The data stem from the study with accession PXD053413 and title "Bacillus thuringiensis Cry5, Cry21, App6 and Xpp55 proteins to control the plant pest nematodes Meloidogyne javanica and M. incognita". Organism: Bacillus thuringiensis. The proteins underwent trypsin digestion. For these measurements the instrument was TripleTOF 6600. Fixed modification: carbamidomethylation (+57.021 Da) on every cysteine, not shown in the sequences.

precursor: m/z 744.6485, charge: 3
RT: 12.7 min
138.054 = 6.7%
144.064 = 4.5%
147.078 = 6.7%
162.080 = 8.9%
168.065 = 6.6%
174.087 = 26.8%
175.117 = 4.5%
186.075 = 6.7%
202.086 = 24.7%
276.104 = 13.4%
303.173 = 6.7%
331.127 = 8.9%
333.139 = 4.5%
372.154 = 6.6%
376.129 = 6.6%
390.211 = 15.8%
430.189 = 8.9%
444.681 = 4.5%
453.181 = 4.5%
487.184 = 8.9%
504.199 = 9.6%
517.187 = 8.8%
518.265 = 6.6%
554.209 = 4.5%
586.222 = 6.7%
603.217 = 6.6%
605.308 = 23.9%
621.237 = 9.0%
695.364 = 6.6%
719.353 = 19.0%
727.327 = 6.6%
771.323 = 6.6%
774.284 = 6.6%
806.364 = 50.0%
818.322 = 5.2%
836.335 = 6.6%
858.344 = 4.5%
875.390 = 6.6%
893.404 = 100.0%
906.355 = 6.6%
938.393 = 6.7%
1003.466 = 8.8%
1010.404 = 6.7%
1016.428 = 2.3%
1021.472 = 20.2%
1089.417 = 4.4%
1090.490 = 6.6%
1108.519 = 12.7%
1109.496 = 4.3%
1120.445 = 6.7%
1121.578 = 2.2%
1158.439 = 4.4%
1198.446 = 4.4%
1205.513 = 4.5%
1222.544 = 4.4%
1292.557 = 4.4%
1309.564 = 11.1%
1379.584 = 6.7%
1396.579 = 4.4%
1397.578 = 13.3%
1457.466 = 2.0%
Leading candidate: NSSSSASSQSSNSQSSNSQSQR
Match probability: 99%
Runners-up: none close
Molecular formula: C80H134N32O43 | Theoretical neutral mass: 2230.9283 Da | Bonds covered: 15 of 21 | Residues the ladder does not order: N1-S2, S3-S7, S8-Q9
Ion assignments: {"174.09": "a_2", "175.12": "y_1", "202.09": "b_2", "303.17": "y_2", "333.14": "SSSA internal", "390.21": "y_3", "517.19": "b_6-17", "518.27": "y_4", "605.31": "y_5", "621.24": "b_7", "719.35": "y_6", "806.36": "y_7", "818.32": "b_9-18", "836.34": "b_9", "875.39": "y_8-18", "893.40": "y_8", "906.36": "b_10-17", "1003.47": "y_9-18", "1010.40": "b_11", "1021.47": "y_9", "1090.49": "y_10-18", "1108.52": "y_10", "1205.51": "y_11-17", "1222.54": "y_11", "1292.56": "y_12-17", "1309.56": "y_12", "1379.58": "y_13-17", "1396.58": "y_13"}